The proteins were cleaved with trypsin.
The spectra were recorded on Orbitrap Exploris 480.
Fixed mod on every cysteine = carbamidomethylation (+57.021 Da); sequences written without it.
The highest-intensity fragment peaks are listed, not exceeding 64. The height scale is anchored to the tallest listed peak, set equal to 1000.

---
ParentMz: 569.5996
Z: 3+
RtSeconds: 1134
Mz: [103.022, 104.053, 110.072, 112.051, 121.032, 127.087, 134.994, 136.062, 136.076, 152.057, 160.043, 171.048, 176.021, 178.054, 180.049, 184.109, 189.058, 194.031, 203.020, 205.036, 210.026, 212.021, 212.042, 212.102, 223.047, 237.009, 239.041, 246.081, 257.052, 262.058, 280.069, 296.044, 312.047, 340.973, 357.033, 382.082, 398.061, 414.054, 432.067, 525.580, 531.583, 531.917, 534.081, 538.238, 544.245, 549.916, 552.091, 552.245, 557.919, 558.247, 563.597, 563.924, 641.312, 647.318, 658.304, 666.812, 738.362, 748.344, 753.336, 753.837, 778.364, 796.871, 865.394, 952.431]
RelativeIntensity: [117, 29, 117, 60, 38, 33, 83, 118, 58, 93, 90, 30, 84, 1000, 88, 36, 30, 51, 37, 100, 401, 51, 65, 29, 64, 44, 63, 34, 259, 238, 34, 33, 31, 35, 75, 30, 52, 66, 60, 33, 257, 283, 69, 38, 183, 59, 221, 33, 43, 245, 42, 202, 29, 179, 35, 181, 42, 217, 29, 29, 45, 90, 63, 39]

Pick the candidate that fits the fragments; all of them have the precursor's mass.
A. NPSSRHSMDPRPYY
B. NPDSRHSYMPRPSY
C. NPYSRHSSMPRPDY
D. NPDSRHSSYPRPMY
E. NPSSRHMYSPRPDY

C, NPYSRHSSMPRPDY. Matched b and y ions per candidate: 3 for A, 4 for B, 8 for C, 4 for D and 4 for E.

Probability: 0.99
Labelled peaks:
m/z 647.318: y5
m/z 778.364: y6
m/z 865.394: y7
m/z 952.431: y8
m/z 666.812: y11++
m/z 748.344: y12++
m/z 796.871: y13++
m/z 531.583: y13+++
m/z 212.102: b2
m/z 658.304: y11-NH3++
m/z 184.109: a2
m/z 563.597: parent-H2O+++
m/z 563.924: parent-NH3+++
m/z 104.053: immonium M
m/z 110.072: immonium H
m/z 136.076: immonium Y
m/z 531.917: y13+++ isotope